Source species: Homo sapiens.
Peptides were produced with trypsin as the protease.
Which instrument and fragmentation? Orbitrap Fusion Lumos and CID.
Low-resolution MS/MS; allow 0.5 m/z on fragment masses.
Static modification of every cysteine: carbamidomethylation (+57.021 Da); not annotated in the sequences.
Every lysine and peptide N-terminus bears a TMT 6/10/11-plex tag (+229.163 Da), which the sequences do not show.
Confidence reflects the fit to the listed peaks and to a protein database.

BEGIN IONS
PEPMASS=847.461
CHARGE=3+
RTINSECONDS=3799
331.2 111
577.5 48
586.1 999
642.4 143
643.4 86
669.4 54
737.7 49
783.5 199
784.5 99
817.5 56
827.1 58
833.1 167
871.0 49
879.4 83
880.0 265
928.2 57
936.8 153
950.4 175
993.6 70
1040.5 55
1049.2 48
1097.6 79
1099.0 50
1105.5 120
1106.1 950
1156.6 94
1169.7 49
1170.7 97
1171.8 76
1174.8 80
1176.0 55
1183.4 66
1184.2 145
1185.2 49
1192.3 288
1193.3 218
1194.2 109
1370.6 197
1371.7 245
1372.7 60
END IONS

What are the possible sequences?
TPQLNPCQSDGNKPTVGIR
How sure: 0.99

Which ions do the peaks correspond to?
y6 = 642.4; y9 = 1170.7; y9++ = 586.1; y14++ = 879.4; y15++ = 936.8; y18++ = 1105.5; y18+++ = 737.7; b1 = 331.2; b4 = 669.4; b5 = 783.5; b7 = 1040.5; b10 = 1370.6; b13++ = 950.4; b15++ = 1049.2; b18-H2O++ = 1174.8; b5 isotope = 784.5; y9 isotope = 1171.8

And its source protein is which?
Mediator of RNA polymerase II transcription subunit 12 (MED12, Q93074), residues 1182 to 1200.

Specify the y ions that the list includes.
y6, y9, y14, y15 and y18.